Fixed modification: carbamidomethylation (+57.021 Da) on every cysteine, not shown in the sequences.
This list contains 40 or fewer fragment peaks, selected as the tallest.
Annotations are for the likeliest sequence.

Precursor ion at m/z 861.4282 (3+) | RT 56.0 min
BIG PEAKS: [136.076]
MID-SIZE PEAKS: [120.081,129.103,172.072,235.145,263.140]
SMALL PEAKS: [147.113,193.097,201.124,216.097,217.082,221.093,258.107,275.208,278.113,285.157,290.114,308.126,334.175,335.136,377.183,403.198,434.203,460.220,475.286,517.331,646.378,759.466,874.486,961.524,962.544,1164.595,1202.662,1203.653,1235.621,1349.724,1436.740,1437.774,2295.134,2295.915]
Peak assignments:
ion	m/z
y1	147.11
y2	275.21
y4	517.33
y5	646.38
y6	759.47
y7	874.49
y10	1202.66
y11	1349.72
b2	263.14
b3	377.18
b4	434.20
y1-H2O	129.10
a2	235.15
internal NG	172.07
internal GY-CO	193.10
internal NT	216.10
internal SE	217.08
internal GY	221.09
internal YN	278.11
internal NGI	285.16
internal GYS-H2O	290.11
internal GYS	308.13
internal IGY	334.18
internal YNG	335.14
F immonium	120.08
Y immonium	136.08
Match: VYNGIGYSEYSFNTLDIEEIKK [0.99]
PTMs: none
Calculated monoisotopic mass: 2581.2588 Da
Error: +1.5 ppm
Explained intensity: 82%
Bond coverage: 11 of 21
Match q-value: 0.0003
Source protein: Modulator of DNA gyrase (TPE_2007, S6A4J1)

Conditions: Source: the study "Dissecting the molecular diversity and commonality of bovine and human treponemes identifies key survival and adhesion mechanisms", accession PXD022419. Conditions of this sample: organism: Treponema pedis; material: cell pellet. The peptides result from digestion with trypsin. The instrument in this experiment was Q Exactive.